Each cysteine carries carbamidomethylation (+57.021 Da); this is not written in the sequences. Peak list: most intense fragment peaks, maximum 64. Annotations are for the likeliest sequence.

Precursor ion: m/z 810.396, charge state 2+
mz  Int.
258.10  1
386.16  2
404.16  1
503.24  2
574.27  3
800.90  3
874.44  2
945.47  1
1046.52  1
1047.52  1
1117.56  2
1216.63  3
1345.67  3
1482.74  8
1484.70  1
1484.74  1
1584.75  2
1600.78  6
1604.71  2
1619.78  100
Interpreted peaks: precursor 1619.78, y14 1482.74, y12 1216.63, y13 1345.67, b5 574.27, b4 503.24, y8 874.44, y11 1117.56, y10 13C 1047.52, y10 1046.52, b3 404.16, y9 945.47
Hits:
- HHEVATAGQNEVATR | 99%
Calculated mass: 1618.7812 Da | Share of listed intensity explained: 87% | Backbone bonds with an ion: 7 of 14 | Protein's organism: Escherichia coli

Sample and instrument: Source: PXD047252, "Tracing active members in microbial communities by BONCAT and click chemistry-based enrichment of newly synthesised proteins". The study covers Saccharomyces cerevisiae and Escherichia coli str. K-12 substr. W3110. Proteins were digested with trypsin. Mass spectrometer used: Bruker Daltonics timsTOF series.